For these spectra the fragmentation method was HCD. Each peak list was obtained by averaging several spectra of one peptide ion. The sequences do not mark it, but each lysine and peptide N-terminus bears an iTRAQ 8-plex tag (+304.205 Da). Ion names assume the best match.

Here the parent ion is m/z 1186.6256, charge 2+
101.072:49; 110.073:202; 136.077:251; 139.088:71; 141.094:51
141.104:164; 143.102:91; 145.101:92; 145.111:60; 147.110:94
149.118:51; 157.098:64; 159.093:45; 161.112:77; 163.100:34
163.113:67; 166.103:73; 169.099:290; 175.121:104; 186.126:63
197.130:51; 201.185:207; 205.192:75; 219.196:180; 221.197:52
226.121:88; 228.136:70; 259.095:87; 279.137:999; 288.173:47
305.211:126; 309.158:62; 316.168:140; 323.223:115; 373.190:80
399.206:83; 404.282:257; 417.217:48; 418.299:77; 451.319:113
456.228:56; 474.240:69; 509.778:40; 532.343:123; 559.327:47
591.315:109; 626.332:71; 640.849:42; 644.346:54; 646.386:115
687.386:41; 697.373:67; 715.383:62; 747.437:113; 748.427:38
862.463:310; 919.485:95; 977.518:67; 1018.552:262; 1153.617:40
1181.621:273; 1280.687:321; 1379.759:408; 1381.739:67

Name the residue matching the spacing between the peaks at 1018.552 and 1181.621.
Gap: 163.069 | Match: tyrosine (Y) | Residue mass: 163.063

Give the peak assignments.
ion	m/z
y2	279.137
b1	404.282
b2	532.343
b3	646.386
b4	747.437
b5	862.463
b6	919.485
b7	1018.552
b8	1181.621
b9	1280.687
b10	1379.759
a8	1153.617
internal PA-CO	141.104
internal GV	157.098
internal PA	169.099
internal VP	197.130
internal GAP	226.121
internal GLG	228.136
internal PAF	316.168
internal PAFT	417.217
internal PAFTG	474.240
immonium Q	101.072
immonium Y	136.077
intact tag	305.211

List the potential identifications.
{"VQNTN(+0.98)GVYVVPAFTGLGAPY": 0.99}

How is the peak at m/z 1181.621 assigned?
It is b8 at m/z 1181.621: the first 8 residues (VQNTNGVY), charge 1+.